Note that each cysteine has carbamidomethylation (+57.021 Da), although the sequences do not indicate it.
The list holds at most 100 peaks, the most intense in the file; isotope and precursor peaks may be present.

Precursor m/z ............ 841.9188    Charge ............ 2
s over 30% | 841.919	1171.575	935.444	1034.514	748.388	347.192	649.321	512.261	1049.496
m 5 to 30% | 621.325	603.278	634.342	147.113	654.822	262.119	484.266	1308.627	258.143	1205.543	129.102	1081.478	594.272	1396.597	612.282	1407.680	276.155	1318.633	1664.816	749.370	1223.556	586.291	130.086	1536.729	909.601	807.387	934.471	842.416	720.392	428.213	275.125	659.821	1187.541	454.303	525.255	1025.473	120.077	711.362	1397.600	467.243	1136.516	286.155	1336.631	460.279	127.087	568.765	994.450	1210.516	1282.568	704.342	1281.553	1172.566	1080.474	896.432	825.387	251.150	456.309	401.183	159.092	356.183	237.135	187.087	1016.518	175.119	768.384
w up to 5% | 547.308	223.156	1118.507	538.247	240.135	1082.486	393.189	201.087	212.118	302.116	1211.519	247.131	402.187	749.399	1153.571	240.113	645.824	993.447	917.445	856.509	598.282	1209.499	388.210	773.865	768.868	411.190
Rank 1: FNLHHVWDSSIAEK, near certain
Mods: none
Elemental formula: C77H111N21O22
Theoretical neutral mass: 1681.8213 Da
Share of listed intensity explained: 79%
Cleavages seen: 13 of 13
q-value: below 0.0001
Protein match: Nuclease S1 (SMACR_01596, A0A8S8ZWP7)
Taxon: Sordaria macrospora
Precursor neutral mass: 1681.823 Da
Annotation: 147.113 [y1], 276.155 [y2], 347.192 [y3], 460.279 [y4], 547.308 [y5], 634.342 [y6], 749.370 [y7], 935.444 [y8], 1034.514 [y9], 1171.575 [y10], 586.291 [y10 2+], 1308.627 [y11], 654.822 [y11 2+], 711.362 [y12 2+], 768.384 [y13 2+], 262.119 [b2], 512.261 [b4], 649.321 [b5], 748.388 [b6], 934.471 [b7], 1049.496 [b8], 525.255 [b8 2+], 1136.516 [b9], 568.765 [b9 2+], 1223.556 [b10], 612.282 [b10 2+], 1336.631 [b11], 1407.680 [b12], 704.342 [b12 2+], 1536.729 [b13], 768.868 [b13 2+], 129.102 [y1-H2O], 130.086 [y1-NH3], 258.143 [y2-H2O], 1016.518 [y9-H2O], 1153.571 [y10-H2O], 645.824 [y11-H2O 2+], 917.445 [b7-NH3], 1118.507 [b9-H2O], 1205.543 [b10-H2O], 603.278 [b10-H2O 2+], 1318.633 [b11-H2O], 659.821 [b11-H2O 2+], 484.266 [a4], 621.325 [a5], 720.392 [a6], 841.919 [precursor 2+], 201.087 [int AE], 223.156 [int LH-CO], 237.135 [int HV], 247.131 [int HH-CO], 251.150 [int LH], 275.125 [int HH], 286.155 [int VW], 302.116 [int WD], 388.210 [int LHH], 401.183 [int VWD], 159.092 [imm(W)], 402.187 [int VWD iso1], 842.416 [precursor 2+ iso1]

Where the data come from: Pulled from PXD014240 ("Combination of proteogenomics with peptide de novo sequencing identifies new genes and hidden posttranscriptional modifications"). The sample derives from Sordaria macrospora. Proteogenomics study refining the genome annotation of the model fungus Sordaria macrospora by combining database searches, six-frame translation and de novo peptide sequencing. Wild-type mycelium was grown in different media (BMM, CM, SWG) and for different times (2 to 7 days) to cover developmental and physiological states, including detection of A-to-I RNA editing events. Sample conditions: strain: R19027 (wild type); genotype: wild type; genome: PRJNA391581; material: mycelium; time: 7 days; medium: BMM liquid medium; method: trypsin digestion, pH 8. Protease for the digest: trypsin.